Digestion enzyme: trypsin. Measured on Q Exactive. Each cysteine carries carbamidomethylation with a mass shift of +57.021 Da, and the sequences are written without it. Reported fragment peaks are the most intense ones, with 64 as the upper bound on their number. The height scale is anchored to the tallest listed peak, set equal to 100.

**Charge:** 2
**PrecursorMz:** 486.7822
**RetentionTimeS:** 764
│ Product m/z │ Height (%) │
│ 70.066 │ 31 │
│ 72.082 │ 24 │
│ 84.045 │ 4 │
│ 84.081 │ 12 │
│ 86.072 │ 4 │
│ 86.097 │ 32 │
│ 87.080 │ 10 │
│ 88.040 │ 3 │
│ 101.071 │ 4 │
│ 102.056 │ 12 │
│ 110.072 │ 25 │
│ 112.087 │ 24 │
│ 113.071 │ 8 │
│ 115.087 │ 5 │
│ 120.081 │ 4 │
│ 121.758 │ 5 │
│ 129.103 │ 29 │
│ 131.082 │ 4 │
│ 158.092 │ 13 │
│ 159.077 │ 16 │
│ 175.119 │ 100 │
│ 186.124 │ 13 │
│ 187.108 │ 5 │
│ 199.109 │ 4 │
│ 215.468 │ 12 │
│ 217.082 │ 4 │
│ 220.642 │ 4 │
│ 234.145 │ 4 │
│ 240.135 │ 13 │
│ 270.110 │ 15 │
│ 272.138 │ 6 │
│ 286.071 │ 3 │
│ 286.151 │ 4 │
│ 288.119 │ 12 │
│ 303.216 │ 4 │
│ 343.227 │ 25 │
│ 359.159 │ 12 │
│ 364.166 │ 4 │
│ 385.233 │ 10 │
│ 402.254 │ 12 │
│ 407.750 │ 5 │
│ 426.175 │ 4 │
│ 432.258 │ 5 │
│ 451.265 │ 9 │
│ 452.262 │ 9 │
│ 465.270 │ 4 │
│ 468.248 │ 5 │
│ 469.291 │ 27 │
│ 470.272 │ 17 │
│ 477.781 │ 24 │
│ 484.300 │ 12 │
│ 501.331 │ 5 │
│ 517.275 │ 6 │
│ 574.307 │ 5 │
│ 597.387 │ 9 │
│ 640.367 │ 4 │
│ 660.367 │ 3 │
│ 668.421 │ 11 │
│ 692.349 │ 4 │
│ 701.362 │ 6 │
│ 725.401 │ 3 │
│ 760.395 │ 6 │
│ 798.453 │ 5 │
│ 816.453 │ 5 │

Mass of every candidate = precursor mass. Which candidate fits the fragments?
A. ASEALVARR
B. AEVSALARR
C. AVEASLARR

A, that is, ASEALVARR.

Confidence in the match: 0.99
Fragment assignments:
- y1, 175.119
- immonium L/I, 86.097
- y6^2+, 343.227
- immonium R-NH3, 112.087
- prec-H2O^2+, 477.781
- immonium V, 72.082
- b2, 159.077
- b3-H2O, 270.110
- y1-NH3, 158.092
- immonium E, 102.056
- b3, 288.119
- y3, 402.254
- y4-NH3, 484.300
- b4, 359.159
- y6-NH3, 668.421
- y3-NH3, 385.233
- y8^2+, 451.265
- y5-NH3, 597.387
- y4, 501.331
- y7^2+, 407.750
- b8, 798.453
- a2, 131.082
- immonium E-H2O, 84.045
- int. SE, 217.082